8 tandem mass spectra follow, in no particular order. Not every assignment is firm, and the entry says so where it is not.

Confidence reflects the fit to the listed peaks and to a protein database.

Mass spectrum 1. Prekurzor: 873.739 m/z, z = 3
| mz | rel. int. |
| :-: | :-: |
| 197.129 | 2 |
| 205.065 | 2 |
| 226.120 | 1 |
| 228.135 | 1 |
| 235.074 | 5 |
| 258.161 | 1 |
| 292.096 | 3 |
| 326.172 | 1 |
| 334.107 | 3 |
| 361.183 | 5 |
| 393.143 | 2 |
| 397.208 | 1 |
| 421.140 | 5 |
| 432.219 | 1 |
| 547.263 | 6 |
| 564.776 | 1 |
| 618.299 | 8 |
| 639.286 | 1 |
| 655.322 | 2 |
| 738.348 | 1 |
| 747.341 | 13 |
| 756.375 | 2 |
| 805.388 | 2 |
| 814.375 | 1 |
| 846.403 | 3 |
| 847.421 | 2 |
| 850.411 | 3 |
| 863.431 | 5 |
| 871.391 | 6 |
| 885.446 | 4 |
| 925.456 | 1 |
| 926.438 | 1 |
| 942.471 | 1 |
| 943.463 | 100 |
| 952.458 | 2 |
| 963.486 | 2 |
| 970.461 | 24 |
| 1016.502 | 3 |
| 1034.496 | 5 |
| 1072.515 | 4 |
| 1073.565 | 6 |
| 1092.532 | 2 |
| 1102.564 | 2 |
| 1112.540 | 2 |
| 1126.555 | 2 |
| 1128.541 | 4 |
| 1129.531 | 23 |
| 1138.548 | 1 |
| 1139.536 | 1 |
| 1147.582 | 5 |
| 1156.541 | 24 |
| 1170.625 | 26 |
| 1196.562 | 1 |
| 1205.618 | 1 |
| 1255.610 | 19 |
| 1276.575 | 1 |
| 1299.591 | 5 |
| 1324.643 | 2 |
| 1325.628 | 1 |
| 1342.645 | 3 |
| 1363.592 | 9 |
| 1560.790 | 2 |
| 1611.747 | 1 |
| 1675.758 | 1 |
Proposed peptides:
* GVDFVHTDVWVSM[+15.9949]GEPVEAWGER at M+1 [0.99]
PTMs: oxidation on M13 | Neutral mass: 2618.195 Da (M+1 peak)
Peak assignments: 197.129 is PV internal, 205.065 is M[+15.9949]G internal, 235.074 is SM[+15.9949] internal, 292.096 is SM[+15.9949]G internal, 326.172 is EPV internal, 334.107 is M[+15.9949]GE internal, 361.183 is y3, 397.208 is PVEA internal, 421.140 is SM[+15.9949]GE internal, 547.263 is y4, 618.299 is y5, 655.322 is b6, 738.348 is b7-H2O, 747.341 is y6, 756.375 is b7, 846.403 is y7, 871.391 is b8, 925.456 is y8-H2O, 926.438 is y8-NH3, 942.471 is a9, 943.463 is y8, 952.458 is b9-H2O, 970.461 is b9, 1072.515 is y9, 1128.541 is a10, 1129.531 is y10, 1156.541 is b10, 1255.610 is b11, 1276.575 is y11, 1299.591 is y12-CH4SO, 1324.643 is b12-H2O, 1342.645 is b12, 1363.592 is y12, 1611.747 is b15-CH4SO, 1675.758 is b15

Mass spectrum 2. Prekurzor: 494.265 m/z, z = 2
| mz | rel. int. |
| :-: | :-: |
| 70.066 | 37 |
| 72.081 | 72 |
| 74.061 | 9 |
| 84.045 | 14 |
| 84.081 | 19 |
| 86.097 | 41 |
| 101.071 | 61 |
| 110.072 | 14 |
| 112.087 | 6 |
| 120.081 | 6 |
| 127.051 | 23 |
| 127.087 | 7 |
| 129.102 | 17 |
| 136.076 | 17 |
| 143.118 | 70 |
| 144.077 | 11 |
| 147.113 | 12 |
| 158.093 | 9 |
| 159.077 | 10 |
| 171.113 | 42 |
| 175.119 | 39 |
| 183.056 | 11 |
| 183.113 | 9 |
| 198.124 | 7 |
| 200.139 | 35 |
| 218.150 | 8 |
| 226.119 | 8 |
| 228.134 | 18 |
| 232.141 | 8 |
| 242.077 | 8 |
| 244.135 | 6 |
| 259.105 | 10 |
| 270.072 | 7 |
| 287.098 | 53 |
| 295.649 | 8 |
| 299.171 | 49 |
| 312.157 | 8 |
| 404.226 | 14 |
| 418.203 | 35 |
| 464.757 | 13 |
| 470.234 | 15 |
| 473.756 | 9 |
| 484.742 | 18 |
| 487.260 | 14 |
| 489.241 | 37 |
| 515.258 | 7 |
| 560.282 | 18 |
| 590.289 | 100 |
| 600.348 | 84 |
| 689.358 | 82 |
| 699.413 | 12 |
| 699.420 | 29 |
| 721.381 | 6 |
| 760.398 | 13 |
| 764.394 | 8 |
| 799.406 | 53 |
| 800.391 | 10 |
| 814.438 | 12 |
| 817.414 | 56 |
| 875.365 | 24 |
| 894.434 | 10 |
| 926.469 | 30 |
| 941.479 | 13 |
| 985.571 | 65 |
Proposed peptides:
* AVQVTAGE[+57.0215]R [0.75]
Neutral mass: 986.515 Da
Peak assignments: 72.081 is imm V, 74.061 is imm T, 84.045 is imm Q-NH3, 101.071 is imm Q, 112.087 is imm R-NH3, 143.118 is a2, 158.093 is y1-NH3, 171.113 is b2, 175.119 is y1, 200.139 is VQ-CO internal, 228.134 is VQ internal, 295.649 is y5²⁺, 299.171 is b3, 418.203 is y3, 489.241 is y4, 590.289 is y5, 689.358 is y6, 799.406 is y7-H2O, 800.391 is y7-NH3, 817.414 is y7

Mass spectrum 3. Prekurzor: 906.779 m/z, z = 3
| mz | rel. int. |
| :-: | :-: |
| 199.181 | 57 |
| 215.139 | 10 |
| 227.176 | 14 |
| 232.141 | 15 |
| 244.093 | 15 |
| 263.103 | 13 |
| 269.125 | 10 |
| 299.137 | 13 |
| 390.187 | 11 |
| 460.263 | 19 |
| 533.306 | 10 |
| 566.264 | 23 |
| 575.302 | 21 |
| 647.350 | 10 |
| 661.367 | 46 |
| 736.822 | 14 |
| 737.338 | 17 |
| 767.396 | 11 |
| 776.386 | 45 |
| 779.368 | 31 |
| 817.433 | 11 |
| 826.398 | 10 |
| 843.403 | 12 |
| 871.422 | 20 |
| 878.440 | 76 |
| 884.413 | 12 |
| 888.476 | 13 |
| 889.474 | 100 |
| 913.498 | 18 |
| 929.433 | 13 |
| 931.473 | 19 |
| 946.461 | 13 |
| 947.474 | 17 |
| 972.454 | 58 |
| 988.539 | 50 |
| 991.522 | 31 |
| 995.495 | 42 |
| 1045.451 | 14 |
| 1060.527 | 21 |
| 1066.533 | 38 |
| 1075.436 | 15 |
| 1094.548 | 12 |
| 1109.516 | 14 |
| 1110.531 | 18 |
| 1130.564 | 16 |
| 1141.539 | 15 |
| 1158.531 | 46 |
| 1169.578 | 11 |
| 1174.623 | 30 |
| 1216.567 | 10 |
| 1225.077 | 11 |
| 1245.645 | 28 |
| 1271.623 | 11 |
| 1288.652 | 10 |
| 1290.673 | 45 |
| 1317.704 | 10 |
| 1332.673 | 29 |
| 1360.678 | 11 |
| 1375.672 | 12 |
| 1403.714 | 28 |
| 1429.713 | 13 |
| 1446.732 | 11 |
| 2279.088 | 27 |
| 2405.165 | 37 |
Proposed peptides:
* AGGAVNDDALGC[+57.0215]TAQAAWVIDGATSIGR at M+1 [0.90]
PTMs: carbamidomethylation on C12 | Neutral mass: 2717.315 Da (M+1 peak)
Peak assignments: 232.141 is y2, 244.093 is DGA internal, 533.306 is y5, 661.367 is y7, 776.386 is y8, 884.413 is b10, 889.474 is y9, 988.539 is y10, 1174.623 is y11

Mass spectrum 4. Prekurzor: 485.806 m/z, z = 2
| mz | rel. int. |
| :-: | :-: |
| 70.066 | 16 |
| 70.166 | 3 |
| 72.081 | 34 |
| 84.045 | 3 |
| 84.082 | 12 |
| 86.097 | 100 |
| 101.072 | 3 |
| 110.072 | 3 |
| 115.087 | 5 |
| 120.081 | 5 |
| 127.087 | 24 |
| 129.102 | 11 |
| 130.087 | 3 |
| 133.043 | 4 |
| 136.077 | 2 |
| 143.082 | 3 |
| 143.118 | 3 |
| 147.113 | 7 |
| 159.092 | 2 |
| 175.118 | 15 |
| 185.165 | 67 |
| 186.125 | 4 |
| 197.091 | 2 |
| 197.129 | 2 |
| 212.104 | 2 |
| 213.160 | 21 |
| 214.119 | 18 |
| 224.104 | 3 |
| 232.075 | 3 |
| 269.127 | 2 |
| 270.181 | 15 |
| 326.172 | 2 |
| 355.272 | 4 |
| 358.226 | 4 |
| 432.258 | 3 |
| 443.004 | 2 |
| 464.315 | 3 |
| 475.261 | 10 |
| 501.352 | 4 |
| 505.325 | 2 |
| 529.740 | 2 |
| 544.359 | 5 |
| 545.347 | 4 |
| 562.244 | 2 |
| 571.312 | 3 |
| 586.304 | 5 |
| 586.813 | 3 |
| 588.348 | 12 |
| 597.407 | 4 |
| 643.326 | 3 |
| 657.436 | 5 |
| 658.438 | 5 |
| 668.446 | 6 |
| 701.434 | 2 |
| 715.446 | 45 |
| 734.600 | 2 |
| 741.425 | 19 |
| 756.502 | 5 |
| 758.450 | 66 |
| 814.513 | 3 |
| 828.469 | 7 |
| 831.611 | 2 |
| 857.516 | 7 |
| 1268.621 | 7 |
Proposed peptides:
* IVGLIK[+43.0058]ER [0.90]
PTMs: carbamylation on K6 | Neutral mass: 969.597 Da
Peak assignments: 72.081 is imm V, 84.045 is imm E-H2O, 86.097 is imm L/I, 175.118 is y1, 185.165 is a2, 213.160 is b2, 270.181 is b3, 475.261 is y3, 571.312 is y4-NH3, 588.348 is y4, 701.434 is y5, 741.425 is y6-NH3, 758.450 is y6, 857.516 is y7

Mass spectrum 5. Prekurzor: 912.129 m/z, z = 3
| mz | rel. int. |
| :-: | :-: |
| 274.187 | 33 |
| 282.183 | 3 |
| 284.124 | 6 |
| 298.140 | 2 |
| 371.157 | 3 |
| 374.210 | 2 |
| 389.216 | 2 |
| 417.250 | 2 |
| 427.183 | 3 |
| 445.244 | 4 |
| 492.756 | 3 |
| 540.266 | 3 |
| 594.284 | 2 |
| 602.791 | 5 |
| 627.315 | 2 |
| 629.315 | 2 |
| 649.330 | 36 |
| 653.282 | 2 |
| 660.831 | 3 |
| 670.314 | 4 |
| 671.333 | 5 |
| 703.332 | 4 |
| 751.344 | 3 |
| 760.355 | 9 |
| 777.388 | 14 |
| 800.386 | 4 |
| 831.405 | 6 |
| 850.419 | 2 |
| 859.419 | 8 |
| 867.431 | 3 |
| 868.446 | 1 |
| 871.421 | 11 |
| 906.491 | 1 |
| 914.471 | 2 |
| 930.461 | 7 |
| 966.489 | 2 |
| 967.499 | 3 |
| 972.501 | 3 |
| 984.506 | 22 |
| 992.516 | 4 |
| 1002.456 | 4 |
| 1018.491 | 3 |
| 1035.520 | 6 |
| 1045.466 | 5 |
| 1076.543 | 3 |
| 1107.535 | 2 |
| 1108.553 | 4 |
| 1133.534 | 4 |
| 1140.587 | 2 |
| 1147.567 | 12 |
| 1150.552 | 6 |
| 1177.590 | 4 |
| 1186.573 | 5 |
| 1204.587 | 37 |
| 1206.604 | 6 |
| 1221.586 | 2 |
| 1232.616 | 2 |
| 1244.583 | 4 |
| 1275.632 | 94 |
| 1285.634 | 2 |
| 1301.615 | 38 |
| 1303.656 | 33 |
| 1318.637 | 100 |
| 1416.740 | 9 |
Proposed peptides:
* APLYPAEELYGVIPADSK[+43.0058]QPYDVR [0.90]
PTMs: carbamylation on K18 | Neutral mass: 2733.365 Da
Peak assignments: 274.187 is y2, 282.183 is b3, 284.124 is PAD internal, 298.140 is PAE internal, 371.157 is PADS internal, 374.210 is PLY internal, 389.216 is y3, 417.250 is a4, 427.183 is PAEE internal, 445.244 is b4, 540.266 is PAEEL internal, 649.330 is y5, 670.314 is PADSK[+43.0058]Q internal, 703.332 is PAEELY internal, 760.355 is y6-NH3, 777.388 is y6, 867.431 is y15-NH3²⁺, 871.421 is b8, 966.489 is b9-H2O, 984.506 is b9, 1018.491 is y8-NH3, 1035.520 is y8, 1147.567 is b10, 1150.552 is y9, 1186.573 is b11-H2O, 1204.587 is b11, 1221.586 is y10, 1301.615 is y11-NH3, 1303.656 is b12, 1318.637 is y11, 1416.740 is b13

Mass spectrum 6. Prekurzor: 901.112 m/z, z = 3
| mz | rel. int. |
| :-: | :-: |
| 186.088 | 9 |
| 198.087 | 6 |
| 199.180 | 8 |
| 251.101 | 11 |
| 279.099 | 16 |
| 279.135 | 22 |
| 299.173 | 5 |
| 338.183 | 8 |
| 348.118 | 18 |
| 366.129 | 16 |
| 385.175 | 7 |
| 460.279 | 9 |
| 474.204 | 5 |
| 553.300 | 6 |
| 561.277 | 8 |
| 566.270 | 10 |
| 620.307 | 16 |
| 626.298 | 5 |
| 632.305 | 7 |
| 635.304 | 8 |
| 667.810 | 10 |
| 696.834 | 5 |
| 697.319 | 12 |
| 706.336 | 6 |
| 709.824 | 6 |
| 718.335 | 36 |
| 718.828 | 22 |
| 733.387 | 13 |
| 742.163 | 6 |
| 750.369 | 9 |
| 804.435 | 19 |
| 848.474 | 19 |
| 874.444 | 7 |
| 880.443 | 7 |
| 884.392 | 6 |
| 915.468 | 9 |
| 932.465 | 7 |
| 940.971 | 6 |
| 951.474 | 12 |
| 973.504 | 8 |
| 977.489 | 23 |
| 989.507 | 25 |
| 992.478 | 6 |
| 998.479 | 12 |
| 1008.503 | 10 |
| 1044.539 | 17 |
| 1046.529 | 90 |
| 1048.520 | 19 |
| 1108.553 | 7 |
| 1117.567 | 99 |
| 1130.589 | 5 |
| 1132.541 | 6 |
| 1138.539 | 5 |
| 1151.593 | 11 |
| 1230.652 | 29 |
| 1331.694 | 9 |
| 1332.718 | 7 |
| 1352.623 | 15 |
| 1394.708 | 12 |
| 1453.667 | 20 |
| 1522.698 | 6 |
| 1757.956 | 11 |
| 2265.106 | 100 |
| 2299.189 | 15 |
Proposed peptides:
* NALQHK[+43.0058]IC[+57.0215]C[+57.0215]TTTIAGGQAIC[+57.0215]EALK [0.90]
PTMs: carbamylation on K6, carbamidomethylation on C8, carbamidomethylation on C9 and carbamidomethylation on C20 | Neutral mass: 2700.314 Da
Peak assignments: 186.088 is b2, 299.173 is b3, 460.279 is y4, 474.204 is AIC[+57.0215]E internal, 620.307 is y5, 626.298 is b10-H2O²⁺, 635.304 is b10²⁺, 733.387 is y6, 804.435 is y7, 848.474 is b7, 915.468 is y8-NH3, 989.507 is y9, 1008.503 is b8, 1046.529 is y10, 1117.567 is y11, 1230.652 is y12, 1331.694 is y13, 1352.623 is b11-H2O, 1453.667 is b12-H2O

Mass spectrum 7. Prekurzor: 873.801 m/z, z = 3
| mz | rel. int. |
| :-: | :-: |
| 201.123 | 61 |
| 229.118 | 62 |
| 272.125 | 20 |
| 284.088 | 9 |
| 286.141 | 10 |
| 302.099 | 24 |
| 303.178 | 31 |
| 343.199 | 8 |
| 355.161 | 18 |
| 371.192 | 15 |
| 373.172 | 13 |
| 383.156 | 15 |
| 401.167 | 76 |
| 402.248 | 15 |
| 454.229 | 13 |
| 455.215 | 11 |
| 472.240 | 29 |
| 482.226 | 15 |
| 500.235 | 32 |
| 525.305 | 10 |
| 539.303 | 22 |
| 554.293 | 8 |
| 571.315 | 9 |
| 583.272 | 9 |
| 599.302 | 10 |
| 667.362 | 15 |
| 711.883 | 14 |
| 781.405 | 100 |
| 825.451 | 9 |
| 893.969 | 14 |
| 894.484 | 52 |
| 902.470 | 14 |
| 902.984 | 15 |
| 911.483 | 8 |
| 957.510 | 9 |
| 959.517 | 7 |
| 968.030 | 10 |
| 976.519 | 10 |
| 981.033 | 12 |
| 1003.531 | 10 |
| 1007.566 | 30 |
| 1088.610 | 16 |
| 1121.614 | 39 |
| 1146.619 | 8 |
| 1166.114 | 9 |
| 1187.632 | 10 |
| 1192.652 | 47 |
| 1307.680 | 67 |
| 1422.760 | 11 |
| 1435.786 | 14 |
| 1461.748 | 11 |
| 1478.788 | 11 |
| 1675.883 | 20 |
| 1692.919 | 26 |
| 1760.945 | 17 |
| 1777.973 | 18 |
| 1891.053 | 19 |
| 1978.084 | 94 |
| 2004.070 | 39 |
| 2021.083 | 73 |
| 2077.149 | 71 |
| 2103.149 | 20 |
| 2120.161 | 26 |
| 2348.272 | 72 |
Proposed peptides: unassigned
Neutral mass: 2618.381 Da

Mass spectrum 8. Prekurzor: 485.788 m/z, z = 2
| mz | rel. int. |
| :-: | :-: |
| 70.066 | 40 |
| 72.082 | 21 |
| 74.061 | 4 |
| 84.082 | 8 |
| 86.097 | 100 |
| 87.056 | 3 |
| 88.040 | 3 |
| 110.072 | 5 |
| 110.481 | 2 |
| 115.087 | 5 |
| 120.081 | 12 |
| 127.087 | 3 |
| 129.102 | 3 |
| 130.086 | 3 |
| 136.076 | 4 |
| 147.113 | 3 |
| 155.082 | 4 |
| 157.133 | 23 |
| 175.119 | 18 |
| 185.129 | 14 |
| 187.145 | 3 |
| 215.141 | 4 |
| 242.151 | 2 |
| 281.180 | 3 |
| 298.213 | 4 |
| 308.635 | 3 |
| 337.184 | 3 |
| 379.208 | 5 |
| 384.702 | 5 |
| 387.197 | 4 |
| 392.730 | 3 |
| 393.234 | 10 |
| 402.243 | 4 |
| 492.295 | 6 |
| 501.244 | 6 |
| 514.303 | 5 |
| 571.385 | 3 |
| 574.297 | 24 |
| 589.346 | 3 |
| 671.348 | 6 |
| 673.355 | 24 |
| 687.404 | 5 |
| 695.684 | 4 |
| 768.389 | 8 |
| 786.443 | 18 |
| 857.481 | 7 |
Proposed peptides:
* LALVD[+57.0215]LNR [0.85]
PTMs: carbamidomethylation on D5 | Neutral mass: 969.561 Da
Peak assignments: 72.082 is imm V, 86.097 is imm L/I, 87.056 is imm N, 157.133 is a2, 175.119 is y1, 185.129 is b2, 298.213 is b3, 337.184 is y5²⁺, 402.243 is y3, 574.297 is y4, 673.355 is y5, 786.443 is y6, 857.481 is y7

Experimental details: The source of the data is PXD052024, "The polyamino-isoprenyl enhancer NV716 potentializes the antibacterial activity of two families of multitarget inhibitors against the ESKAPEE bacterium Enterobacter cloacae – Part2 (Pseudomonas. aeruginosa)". Sample origin: Pseudomonas aeruginosa BWHPSA046. Cleavage enzyme: trypsin. Mass spectrometer used: Q Exactive Plus. Processing: isotope clusters collapsed and converted to charge 1; other peaks left as measured.